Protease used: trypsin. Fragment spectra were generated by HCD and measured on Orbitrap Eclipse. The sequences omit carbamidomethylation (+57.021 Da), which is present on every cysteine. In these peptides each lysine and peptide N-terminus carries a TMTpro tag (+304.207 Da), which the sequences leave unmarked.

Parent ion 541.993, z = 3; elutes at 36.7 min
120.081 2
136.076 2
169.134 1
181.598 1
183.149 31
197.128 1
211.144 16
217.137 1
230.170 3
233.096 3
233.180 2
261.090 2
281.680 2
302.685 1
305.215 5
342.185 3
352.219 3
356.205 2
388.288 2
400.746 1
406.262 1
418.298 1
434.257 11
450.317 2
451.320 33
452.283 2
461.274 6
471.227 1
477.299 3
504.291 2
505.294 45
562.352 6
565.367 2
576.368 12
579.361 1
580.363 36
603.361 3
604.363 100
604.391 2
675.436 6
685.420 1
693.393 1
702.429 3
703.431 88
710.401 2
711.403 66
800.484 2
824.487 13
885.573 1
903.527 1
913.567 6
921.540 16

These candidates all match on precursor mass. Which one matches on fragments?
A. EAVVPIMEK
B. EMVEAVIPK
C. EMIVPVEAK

EAVVPIMEK, choice A. A count of matched b and y ions gives 13 for A, 2 for B and 2 for C.

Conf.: secure
Fragment annotation: {"int VP-CO": 169.134, "int PI-CO": 183.149, "int VP": 197.128, "int PI": 211.144, "int ME-CO": 233.096, "int ME": 261.090, "y2-H2O²⁺": 281.680, "intact tag": 305.215, "int PIM": 342.185, "y3²⁺": 356.205, "a1": 406.262, "b1": 434.257, "y1": 451.320, "y5²⁺": 461.274, "int PIME": 471.227, "a2": 477.299, "b2": 505.294, "y2-H2O": 562.352, "a3": 576.368, "y2": 580.363, "b3": 604.363, "a4": 675.436, "b4-H2O": 685.420, "y3-H2O": 693.393, "b4": 703.431, "y3": 711.403, "b5": 800.484, "y4": 824.487, "a6": 885.573, "y5-H2O": 903.527, "b6": 913.567, "y5": 921.540}